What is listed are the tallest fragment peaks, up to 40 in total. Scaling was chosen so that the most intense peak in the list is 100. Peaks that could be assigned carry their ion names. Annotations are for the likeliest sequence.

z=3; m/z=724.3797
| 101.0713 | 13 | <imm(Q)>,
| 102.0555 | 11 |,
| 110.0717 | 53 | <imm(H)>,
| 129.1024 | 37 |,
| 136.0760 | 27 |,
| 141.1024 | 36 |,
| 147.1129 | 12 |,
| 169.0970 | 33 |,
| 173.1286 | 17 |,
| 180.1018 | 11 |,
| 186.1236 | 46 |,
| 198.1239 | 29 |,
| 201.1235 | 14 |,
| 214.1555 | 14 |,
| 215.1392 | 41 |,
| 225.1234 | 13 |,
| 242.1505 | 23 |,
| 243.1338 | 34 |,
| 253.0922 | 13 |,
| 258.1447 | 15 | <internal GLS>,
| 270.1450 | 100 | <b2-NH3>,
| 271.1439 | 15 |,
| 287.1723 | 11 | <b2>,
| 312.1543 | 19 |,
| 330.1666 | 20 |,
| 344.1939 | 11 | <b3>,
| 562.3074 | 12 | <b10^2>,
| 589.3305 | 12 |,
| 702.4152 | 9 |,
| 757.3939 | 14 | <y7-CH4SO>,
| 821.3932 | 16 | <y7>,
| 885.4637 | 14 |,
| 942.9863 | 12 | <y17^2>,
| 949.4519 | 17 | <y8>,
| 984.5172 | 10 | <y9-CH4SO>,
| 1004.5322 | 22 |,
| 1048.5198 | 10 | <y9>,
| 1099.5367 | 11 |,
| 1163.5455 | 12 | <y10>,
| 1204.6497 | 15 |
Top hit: TK(+57.02)GLSILTHDVQSQLNM(+15.99)GR
Confidence in the match: weak
Measured neutral mass: 2170.117 Da

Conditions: Origin (species): Homo sapiens. Recorded for this sample: strain: HEK293T; material: cell lysate; genotype: transient expression of GFP-TLNRD1; treatment: GFP-TLNRD1 bait; medium: DMEM with 10% fetal bovine serum; extract: GFP-Trap pulldown. The peptides result from digestion with trypsin. Acquisition: HCD on Orbitrap Fusion Lumos.